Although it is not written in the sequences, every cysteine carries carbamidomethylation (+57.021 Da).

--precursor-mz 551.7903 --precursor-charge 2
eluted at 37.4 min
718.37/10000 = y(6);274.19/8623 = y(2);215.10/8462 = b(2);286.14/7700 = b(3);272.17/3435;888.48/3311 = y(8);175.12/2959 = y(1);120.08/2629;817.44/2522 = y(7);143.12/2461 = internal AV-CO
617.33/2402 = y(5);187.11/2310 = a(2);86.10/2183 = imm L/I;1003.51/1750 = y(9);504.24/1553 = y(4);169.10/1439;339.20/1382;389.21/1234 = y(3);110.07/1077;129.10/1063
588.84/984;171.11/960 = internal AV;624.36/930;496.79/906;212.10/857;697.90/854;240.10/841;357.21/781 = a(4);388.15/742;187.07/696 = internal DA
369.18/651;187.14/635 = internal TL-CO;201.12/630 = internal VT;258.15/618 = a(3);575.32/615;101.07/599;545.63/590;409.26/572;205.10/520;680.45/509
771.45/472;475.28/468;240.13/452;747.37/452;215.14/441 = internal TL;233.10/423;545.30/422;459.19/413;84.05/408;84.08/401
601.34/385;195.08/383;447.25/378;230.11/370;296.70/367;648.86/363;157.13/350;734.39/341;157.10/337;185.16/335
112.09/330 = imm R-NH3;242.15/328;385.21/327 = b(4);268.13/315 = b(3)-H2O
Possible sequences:
1. VDAVTLDDVR - 99%
Chemical formula: C46H79N13O18; Precursor error: -0.5 ppm; Matched intensity: 69%; Order not shown by the fragments: none

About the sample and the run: Origin (species): Frankia alni ACN14a. Conditions of this sample: strain: ACN14a. The protein sample was treated with trypsin for digestion. The experiment used Q Exactive as its mass spectrometer.